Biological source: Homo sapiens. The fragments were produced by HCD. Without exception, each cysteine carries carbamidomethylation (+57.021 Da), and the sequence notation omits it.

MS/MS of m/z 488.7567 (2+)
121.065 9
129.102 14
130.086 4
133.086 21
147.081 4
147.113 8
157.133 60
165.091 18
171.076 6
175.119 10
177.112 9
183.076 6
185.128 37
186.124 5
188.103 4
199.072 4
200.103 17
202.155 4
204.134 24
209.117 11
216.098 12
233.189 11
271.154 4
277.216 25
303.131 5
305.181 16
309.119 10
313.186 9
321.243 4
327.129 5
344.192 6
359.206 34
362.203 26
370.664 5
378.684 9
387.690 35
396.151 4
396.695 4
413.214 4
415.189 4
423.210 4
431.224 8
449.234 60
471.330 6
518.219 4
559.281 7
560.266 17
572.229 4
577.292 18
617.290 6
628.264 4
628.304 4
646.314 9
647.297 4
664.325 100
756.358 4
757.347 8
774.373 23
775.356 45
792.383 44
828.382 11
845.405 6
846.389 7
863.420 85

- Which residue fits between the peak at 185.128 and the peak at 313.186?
  The observed gap, 128.058, agrees with the residue mass of glutamine (Q), 128.059.

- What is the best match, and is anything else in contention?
  IAQSQSGTGK
Match probability: 0.99
Other contenders: n/a

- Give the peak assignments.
  y1 147.113, y2 204.134, y3 305.181, y4 362.203, y5 449.234, y6 577.292, y7 664.325, y8 792.383, y8²⁺ 396.695, y9 863.420, b2 185.128, b3 313.186, y1-H2O 129.102, y1-NH3 130.086, y2-H2O 186.124, y4-H2O 344.192, y5-H2O 431.224, y6-H2O 559.281, y6-NH3 560.266, y7-H2O 646.314, y7-NH3 647.297, y8-H2O 774.373, y8-NH3 775.356, y8-H2O²⁺ 387.690, y9-H2O 845.405, y9-NH3 846.389, y9-H2O²⁺ 423.210, b8-NH3 756.358, a2 157.133, internal QS-CO 188.103, internal AQ 200.103, internal QS 216.098, internal SQS 303.131

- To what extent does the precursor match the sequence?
  Using the theoretical m/z of 488.7565, one obtains an error of +0.3 ppm.